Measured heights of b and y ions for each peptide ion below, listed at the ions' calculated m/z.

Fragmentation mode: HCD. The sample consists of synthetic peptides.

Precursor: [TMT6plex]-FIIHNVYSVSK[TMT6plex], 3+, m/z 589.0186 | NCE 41
<peaks>
  370.74/40 (b4++)
  376.28/32 (y1+)
  377.24/24 (b1+)
  427.76/39 (b5++)
  463.31/34 (y2+)
  477.29/3 (b6++)
  490.32/58 (b2+)
  562.38/14 (y3+)
  603.41/100 (b3+)
  638.37/1 (y9++)
  649.41/24 (y4+)
  695.39/1 (b10++)
  740.47/9 (b4+)
  812.47/19 (y5+)
  854.51/2 (b5+)
  911.54/3 (y6+)
  1025.58/2 (y7+)
</peaks>

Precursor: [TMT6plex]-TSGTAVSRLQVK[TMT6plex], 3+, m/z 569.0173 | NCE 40
<peaks>
  331.22/18 (b1+)
  376.28/100 (y1+)
  418.25/7 (b2+)
  475.27/9 (b3+)
  475.34/38 (y2+)
  495.28/19 (b8++)
  551.82/5 (b9++)
  565.37/4 (y8++)
  576.32/30 (b4+)
  603.40/31 (y3+)
  615.85/13 (b10++)
  644.40/11 (y10++)
  647.36/70 (b5+)
  665.39/9 (b11++)
  687.92/25 (y11++)
  716.49/23 (y4+)
  746.42/31 (b6+)
  833.46/10 (b7+)
  1102.64/4 (b9+)
  1230.70/5 (b10+)
</peaks>

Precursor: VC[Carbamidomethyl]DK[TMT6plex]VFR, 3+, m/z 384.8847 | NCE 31
<peaks>
  175.12/34 (y1+)
  260.11/3 (b2+)
  322.19/9 (y2+)
  366.70/1 (b4++)
  389.76/30 (y4++)
  421.26/7 (y3+)
  447.27/57 (y5++)
  527.29/100 (y6++)
  732.39/5 (b4+)
</peaks>

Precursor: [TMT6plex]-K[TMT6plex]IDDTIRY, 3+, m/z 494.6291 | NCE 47
<peaks>
  182.08/5 (y1+)
  294.22/13 (b1++)
  338.18/8 (y2+)
  350.76/6 (b2++)
  408.27/36 (b3++)
  451.27/6 (y3+)
  465.79/100 (b4++)
  516.31/15 (b5++)
  552.31/30 (y4+)
  667.34/16 (y5+)
  782.37/3 (y6+)
  895.45/4 (y7+)
  930.57/4 (b4+)
</peaks>